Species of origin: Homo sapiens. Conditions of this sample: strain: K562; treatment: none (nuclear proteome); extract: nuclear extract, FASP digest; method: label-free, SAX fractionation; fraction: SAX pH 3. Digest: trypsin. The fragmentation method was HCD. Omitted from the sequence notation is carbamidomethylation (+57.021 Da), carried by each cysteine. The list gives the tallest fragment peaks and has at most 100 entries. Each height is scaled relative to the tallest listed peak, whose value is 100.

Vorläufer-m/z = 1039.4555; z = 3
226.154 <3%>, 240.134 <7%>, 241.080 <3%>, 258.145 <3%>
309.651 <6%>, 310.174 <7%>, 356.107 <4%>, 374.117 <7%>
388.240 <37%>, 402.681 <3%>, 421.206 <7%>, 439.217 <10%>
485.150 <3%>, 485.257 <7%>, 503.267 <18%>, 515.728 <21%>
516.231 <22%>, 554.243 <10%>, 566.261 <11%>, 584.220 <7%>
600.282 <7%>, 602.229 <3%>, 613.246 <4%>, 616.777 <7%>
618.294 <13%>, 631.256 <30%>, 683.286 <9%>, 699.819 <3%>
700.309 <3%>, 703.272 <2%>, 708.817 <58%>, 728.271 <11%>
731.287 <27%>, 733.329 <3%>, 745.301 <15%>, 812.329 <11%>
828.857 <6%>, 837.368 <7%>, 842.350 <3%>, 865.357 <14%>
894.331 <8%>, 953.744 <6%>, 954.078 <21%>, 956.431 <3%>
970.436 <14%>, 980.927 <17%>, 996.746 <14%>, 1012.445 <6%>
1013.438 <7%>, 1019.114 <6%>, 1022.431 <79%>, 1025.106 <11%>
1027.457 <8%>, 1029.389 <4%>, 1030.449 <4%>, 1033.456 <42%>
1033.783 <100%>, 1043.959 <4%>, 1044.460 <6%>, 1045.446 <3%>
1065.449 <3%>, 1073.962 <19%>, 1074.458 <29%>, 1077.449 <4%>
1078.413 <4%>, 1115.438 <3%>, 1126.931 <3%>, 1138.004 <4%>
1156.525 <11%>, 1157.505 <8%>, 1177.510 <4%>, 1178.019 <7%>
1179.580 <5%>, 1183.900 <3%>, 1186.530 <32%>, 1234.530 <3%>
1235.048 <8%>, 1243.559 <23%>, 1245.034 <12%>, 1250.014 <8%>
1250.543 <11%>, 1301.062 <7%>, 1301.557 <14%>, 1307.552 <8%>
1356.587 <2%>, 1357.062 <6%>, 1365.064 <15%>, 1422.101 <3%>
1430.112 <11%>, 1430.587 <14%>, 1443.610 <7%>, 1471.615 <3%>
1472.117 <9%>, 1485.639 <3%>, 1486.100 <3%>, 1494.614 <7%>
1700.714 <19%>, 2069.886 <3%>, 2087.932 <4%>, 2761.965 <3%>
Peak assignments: 1033.78 is precursor-NH3+++, 708.82 is y13++, 1033.46 is precursor-H2O+++, 388.24 is y3+, 1186.53 is y22++, 631.26 is b5+, 1074.46 is y20++ M+1, 1243.56 is y23++, 516.23 is b4+, 515.73 is y9++, 954.08 is y26+++ M+1, 1700.71 is b15+, 1073.96 is y20++, 503.27 is y4+, 980.93 is y18++, 745.30 is b6+, 1365.06 is b25++, 1301.56 is y12-H2O+, 970.44 is b8+, 618.29 is y5+, 1156.53 is b10+, 566.26 is y10++, 728.27 is b6-NH3+, 1430.11 is y26++, 1472.12 is b27++ M+1, 1307.55 is b24++, 1250.01 is b23++, 1235.05 is y23-NH3++, 1027.46 is b9+, 1178.02 is y22-NH3++, 374.12 is int(EED), 240.13 is b2-H2O+, 485.26 is y4-H2O+, 837.37 is y15++, 1301.06 is y24++, 616.78 is y11++, 600.28 is y5-H2O+, 1494.61 is y27++, 1443.61 is b13+, 1013.44 is y9-NH3+, 953.74 is y26+++, 309.65 is y5++, 828.86 is y15-NH3++, 1012.45 is y9-H2O+, 1357.06 is y25-NH3++, 1044.46 is b19++ M+1, 356.11 is int(EED-H2O), 1138.00 is y21++, 613.25 is b5-H2O+, 1043.96 is b19++, 1177.51 is y22-H2O++, 1030.45 is y9+, 1485.64 is y27-H2O++, 226.15 is int(PK), 1486.10 is y27-NH3++, 1234.53 is y23-H2O++, 700.31 is y13-NH3++, 1045.45 is y19++, 1065.45 is y20-NH3++, 2069.89 is b19-NH3+, 842.35 is b7+, 1471.62 is b27++, 733.33 is y6+, 402.68 is y7++, 258.15 is b2+, 699.82 is y13-H2O++, 1356.59 is y25-H2O++
Top hit: KEEEDNPKGEGTEQEPSTTPEADDDGRR - 99%
Modified residues: none | Calculated mass: 3115.3450 Da | Bonds covered: 20 of 27 | From protein: Cleavage and polyadenylation specificity factor subunit 1 (CPSF1, Q10570) | Residues: 544-571 | Taxon: Homo sapiens | Stretches of unproven order: G11-E13, Q14-E15, P16-S17, P20-E21, G26-R27